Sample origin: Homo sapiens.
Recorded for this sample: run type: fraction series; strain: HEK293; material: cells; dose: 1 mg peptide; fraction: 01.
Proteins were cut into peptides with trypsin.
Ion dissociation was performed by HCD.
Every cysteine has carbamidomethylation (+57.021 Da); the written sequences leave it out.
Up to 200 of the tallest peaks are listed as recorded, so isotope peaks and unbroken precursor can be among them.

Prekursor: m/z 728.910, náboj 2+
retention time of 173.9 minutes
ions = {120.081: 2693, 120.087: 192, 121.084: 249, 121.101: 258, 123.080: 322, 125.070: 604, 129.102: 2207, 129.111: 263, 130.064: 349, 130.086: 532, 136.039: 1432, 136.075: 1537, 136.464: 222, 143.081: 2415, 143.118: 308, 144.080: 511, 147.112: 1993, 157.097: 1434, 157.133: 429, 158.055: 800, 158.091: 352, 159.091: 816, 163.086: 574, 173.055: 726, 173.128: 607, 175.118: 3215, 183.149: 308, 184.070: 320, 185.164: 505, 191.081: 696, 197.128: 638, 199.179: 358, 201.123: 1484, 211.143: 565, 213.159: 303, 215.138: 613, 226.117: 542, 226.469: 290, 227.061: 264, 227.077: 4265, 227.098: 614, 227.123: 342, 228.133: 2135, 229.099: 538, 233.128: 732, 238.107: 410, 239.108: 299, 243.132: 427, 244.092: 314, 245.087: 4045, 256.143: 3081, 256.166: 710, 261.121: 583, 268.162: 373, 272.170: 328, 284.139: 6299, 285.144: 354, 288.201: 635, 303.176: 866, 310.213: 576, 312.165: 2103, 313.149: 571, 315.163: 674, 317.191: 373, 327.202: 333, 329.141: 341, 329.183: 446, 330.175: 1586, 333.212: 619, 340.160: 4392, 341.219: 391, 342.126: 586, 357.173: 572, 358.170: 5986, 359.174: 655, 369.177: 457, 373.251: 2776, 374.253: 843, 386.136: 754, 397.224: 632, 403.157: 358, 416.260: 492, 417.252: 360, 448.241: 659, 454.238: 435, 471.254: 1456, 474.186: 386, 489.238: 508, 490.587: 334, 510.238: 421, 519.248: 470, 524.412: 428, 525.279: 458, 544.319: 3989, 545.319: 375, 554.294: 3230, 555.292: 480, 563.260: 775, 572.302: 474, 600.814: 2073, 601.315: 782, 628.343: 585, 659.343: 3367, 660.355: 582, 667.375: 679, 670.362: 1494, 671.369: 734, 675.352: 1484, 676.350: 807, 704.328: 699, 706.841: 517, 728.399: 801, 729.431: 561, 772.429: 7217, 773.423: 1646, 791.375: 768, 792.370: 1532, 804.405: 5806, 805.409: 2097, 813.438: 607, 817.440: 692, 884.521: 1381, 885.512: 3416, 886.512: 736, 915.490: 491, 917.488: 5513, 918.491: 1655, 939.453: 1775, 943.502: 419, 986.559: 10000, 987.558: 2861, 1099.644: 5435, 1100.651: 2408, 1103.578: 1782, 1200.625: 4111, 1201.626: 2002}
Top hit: [+43.0058]-NSLLTILDQLQR, probability 0.99
Theoretical neutral mass: 1455.8045 Da
Explained intensity: 43%
Bond coverage: 11 of 11
Protein's organism: Homo sapiens
Precursor neutral mass: 1455.805 Da
Order not fixed by the main ion series: none
Peaks accounted for: y(1) = 175.12 | y(2) = 303.18 | y(3) = 416.26 | y(4) = 544.32 | y(5) = 659.34 | y(6) = 772.43 | y(7) = 885.51 | y(8) = 986.56 | y(9) = 1099.64 | b(1) = 158.06 | b(2) = 245.09 | b(3) = 358.17 | b(4) = 471.25 | b(5) = 572.30 | y(1)-NH3 = 158.09 | b(2)-H2O = 227.08 | b(3)-H2O = 340.16 | b(5)-H2O = 554.29 | b(6)-H2O = 667.38 | a(3) = 330.18 | internal SL-CO = 173.13 | internal LT-H2O = 197.13 | internal SL = 201.12 | internal LT = 215.14 | internal DQ = 244.09 | internal LDQ = 357.17 | b(3) 13C = 359.17 | y(4) 13C = 545.32 | b(5)-H2O 13C = 555.29 | y(7) 13C = 886.51 | y(8) 13C = 987.56 | y(9) 13C = 1100.65